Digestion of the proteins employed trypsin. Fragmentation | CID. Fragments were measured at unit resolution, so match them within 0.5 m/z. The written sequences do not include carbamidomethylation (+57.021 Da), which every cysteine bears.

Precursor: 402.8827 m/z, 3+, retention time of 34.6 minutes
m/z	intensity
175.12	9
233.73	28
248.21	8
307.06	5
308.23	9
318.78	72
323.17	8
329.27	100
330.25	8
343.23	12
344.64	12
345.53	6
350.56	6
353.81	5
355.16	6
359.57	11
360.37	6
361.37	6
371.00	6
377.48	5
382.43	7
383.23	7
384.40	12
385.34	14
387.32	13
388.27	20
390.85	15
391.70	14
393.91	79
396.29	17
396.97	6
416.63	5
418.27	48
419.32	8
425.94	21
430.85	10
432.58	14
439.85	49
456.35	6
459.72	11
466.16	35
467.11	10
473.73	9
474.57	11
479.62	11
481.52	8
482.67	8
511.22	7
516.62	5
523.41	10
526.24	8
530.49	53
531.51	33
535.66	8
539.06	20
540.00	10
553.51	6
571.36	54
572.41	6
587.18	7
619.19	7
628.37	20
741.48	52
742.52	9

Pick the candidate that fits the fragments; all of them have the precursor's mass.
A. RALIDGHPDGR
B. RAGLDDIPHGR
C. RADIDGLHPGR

RADIDGLHPGR, option C.

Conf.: 0.99
Fragment annotation:
  175.12 y1
  329.27 y3
  466.16 y4
  233.73 y4^2
  318.78 y6^2
  343.23 b3
  456.35 b4
  571.36 b5
  628.37 b6
  741.48 b7
  439.85 b8^2
  430.85 b8-H2O^2
  467.11 y4 iso1
  572.41 b5 iso1
  742.52 b7 iso1